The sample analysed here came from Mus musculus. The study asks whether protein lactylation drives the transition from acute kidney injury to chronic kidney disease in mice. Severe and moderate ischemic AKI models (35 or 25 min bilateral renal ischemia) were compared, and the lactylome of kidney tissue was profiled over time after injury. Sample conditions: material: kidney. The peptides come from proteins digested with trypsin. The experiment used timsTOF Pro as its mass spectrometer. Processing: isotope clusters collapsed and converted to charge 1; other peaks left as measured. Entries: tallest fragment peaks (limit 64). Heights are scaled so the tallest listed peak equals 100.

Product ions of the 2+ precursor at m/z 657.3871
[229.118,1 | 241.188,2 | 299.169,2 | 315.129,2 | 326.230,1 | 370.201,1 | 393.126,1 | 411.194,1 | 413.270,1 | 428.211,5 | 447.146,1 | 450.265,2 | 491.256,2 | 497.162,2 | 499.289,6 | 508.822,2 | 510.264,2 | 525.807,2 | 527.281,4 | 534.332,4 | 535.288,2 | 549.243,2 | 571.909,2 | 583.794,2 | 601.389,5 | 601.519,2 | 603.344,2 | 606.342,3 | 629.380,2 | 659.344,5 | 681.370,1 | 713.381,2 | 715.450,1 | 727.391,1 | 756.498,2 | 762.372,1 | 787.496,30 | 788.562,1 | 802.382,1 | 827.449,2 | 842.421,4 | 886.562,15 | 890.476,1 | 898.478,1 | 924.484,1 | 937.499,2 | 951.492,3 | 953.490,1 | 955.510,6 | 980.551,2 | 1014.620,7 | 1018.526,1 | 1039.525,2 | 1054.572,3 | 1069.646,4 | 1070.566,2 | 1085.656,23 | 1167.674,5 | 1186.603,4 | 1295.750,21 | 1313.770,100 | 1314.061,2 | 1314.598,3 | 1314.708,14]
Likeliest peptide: LDAQVK[+58.0055]ELVLK, probability 75%
Fragment assignments:
| m/z | ion |
|---|---|
| 229.118 | b2 |
| 299.169 | internal-AQV |
| 315.129 | internal-DAQ |
| 411.194 | b4-NH3 |
| 428.211 | b4 |
| 499.289 | a5 |
| 510.264 | b5-NH3 |
| 527.281 | b5 |
| 534.332 | y9-H2O^2+ |
| 601.389 | y5 |
| 713.381 | b6 |
| 787.496 | y6 |
| 842.421 | b7 |
| 886.562 | y7 |
| 937.499 | b8-H2O |
| 955.510 | b8 |
| 1014.620 | y8 |
| 1054.572 | b9 |
| 1085.656 | y9 |
| 1167.674 | b10 |
| 1313.770 | p |